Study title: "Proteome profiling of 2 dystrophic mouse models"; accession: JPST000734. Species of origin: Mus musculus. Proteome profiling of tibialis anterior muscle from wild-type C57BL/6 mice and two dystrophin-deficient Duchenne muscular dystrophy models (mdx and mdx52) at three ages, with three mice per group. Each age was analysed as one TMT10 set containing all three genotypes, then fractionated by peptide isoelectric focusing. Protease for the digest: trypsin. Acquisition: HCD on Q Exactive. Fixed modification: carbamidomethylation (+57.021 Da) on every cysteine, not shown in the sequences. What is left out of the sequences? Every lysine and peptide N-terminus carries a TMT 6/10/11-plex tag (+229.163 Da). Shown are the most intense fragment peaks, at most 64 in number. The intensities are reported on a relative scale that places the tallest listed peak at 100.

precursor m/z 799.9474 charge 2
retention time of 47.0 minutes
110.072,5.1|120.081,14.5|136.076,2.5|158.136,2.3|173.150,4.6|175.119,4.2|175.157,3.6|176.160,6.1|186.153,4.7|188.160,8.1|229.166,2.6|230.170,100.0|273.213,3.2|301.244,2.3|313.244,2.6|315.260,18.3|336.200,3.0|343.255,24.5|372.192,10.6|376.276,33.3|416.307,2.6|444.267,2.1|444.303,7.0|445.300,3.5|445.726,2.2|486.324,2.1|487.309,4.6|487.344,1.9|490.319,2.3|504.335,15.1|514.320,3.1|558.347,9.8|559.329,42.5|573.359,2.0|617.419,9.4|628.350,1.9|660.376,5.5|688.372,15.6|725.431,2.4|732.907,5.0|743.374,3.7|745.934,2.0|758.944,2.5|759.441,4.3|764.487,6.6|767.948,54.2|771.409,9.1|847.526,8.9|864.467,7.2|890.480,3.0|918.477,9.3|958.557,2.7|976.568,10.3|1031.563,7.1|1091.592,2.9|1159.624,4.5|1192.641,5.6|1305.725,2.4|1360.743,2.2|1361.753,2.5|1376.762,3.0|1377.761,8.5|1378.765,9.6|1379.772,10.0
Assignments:
  376.276 y1
  504.335 y2
  617.419 y3
  764.487 y4
  343.255 b1
  444.303 b2
  559.329 b3
  688.372 b4
  486.324 y2-H2O
  487.309 y2-NH3
  847.526 y5-CH4SO
  976.568 y6-CH4SO
  1091.592 y7-CH4SO
  1192.641 y8-CH4SO
  771.409 b5-CH4SO
  918.477 b6-CH4SO
  1031.563 b7-CH4SO
  1159.624 b8-CH4SO
  315.260 a1
  416.307 a2
  660.376 a4
  767.948 parent-CH4SO++
  120.081 imm(F)
  230.170 tag ion
Leading candidate: LTDEM[+15.9949]FLQK
Confidence: secure
Alternatives: none close
PTMs: oxidation on M5 | Calculated mass: 1597.8791 Da | Error: +0.7 ppm | Explained intensity: 71% | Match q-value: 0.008 | Organism: Mus musculus | Neutral mass: 1597.880 Da | Order taken from the database: none